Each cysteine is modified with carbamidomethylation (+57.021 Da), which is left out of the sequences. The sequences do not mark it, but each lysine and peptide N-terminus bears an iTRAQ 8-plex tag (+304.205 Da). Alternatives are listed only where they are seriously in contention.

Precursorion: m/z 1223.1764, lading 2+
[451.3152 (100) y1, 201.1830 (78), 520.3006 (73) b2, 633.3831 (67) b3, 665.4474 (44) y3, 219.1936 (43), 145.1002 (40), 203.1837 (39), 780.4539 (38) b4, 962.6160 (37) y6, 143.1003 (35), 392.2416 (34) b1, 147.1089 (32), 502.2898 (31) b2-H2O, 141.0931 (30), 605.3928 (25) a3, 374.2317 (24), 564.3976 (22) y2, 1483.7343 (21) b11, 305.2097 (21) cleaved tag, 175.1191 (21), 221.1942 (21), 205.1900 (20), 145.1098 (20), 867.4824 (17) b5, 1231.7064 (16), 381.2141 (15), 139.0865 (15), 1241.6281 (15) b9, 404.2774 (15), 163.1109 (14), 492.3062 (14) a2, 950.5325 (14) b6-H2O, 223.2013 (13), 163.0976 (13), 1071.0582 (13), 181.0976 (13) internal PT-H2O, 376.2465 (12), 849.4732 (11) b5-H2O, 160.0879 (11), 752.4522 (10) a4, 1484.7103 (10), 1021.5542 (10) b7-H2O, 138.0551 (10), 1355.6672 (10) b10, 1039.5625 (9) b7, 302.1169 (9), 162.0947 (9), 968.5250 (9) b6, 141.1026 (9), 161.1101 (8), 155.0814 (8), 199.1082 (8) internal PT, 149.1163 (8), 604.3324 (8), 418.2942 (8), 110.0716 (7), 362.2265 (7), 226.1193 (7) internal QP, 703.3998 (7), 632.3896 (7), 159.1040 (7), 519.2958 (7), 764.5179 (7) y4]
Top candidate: SQIFSTASDNQPTVTIK
Confidence: 0.99
Close rivals: none
Protein match: Endoplasmic reticulum chaperone BiP (HSPA5, P11021) | Taxon: Homo sapiens | Neutral mass: 2444.338 Da

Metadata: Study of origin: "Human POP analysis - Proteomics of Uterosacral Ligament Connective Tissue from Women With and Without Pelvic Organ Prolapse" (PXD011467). In terms of species, the sample is from Homo sapiens. Conditions of this sample: material: uterosacral ligament connective tissue. enzyme=trypsin. The instrument was Q Exactive.